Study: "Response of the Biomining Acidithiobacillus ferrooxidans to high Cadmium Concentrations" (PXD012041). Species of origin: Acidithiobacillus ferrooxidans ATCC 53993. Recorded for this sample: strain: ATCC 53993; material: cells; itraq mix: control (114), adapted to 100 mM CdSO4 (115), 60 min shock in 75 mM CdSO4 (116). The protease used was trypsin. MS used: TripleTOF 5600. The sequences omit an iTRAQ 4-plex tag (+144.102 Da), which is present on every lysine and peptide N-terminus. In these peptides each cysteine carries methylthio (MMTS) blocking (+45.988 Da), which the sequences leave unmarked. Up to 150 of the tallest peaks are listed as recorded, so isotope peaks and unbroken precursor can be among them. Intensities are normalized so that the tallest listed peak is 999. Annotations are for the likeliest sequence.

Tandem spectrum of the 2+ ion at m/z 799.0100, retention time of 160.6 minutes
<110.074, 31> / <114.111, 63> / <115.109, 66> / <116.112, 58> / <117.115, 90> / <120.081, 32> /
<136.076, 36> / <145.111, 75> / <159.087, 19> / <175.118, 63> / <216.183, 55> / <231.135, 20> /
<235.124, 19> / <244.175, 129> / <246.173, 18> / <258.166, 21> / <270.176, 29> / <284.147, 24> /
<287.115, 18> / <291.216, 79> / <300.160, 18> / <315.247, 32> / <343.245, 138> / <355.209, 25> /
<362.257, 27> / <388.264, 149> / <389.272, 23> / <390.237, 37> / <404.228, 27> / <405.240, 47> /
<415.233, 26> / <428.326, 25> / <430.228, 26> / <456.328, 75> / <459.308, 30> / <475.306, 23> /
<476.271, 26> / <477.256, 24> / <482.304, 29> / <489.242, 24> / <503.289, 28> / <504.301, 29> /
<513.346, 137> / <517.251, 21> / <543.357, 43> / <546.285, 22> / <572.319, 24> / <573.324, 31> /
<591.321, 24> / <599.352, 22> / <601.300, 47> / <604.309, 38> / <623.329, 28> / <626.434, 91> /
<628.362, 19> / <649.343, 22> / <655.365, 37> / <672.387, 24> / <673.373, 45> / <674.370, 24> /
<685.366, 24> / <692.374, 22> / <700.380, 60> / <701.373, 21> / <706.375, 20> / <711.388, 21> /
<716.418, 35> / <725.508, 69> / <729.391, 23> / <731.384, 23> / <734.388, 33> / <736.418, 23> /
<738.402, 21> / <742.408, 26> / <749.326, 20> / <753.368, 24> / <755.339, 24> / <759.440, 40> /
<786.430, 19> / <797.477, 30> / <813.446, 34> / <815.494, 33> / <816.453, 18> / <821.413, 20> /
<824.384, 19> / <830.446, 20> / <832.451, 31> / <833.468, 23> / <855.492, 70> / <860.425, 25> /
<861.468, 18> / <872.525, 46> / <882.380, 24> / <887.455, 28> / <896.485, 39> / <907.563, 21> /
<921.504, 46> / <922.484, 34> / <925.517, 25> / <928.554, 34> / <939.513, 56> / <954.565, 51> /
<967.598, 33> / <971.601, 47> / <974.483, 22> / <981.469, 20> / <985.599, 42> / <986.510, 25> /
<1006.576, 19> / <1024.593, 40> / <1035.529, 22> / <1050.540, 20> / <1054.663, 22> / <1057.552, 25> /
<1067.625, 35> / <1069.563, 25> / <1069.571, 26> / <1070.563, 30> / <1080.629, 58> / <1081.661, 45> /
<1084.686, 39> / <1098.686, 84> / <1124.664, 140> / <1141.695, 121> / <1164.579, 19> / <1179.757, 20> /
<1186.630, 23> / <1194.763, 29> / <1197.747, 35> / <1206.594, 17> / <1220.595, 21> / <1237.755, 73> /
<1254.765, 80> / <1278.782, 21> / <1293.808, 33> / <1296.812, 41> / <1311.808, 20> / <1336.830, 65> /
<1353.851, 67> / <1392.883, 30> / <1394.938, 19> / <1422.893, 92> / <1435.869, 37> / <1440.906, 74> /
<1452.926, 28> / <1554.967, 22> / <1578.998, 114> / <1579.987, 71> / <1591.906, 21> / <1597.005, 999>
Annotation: 1124.664: y10-NH3; 343.245: b2; 513.346: b4; 244.175: b1; 1141.695: y10; 1422.893: b12; 626.434: b5; 117.115: tag reporter; 1254.765: y11; 456.328: b3; 1237.755: y11-NH3; 855.492: y7-NH3; 725.508: b6; 1353.851: y12; 115.109: tag reporter; 1336.830: y12-NH3; 175.118: y1; 114.111: tag reporter; 116.112: tag reporter; 216.183: a1; 954.565: y8-NH3; 971.601: y8; 872.525: y7; 759.440: y6; 1084.686: y9; 315.247: a2; 742.408: y6-NH3; 428.326: a3; 1054.663: b9
Rank 1: VVLGLVLSEIVRR
Assignment confidence: 0.99
Other possibilities: none
Chemical formula: C70[13C]3H133N20[15N]O18
Mass error: -9.6 ppm
Explained intensity: 30%
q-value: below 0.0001
Protein match: Trigger factor (tig, A0A179B7A1)
Protein positions: 341-353
Measured neutral mass: 1596.005 Da
Residues whose order the peaks leave open: S8-E9, I10-R12